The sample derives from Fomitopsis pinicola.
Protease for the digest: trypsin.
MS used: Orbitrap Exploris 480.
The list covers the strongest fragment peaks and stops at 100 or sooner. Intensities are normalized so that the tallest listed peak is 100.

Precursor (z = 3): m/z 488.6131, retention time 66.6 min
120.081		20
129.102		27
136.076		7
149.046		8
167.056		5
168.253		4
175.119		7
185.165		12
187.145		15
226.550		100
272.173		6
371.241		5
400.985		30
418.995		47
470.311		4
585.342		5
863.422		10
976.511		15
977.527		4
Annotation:
- 175.119: y1
- 272.173: y2
- 371.241: y3
- 470.311: y4
- 585.342: y5
- 863.422: y7
- 976.511: y8
- 185.165: a2
- 120.081: imm(F)
- 136.076: imm(Y)
Top hit: IVFKLYDDVVPR
Match confidence: confident
Modified residues: none; Mass error: -0.6 ppm; Bond coverage: 7 of 11; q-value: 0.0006; From protein: Peptidyl-prolyl cis-trans isomerase (FOMPIDRAFT_1024852, S8F8E9); Stretches of unproven order: I1-K4, Y6-D7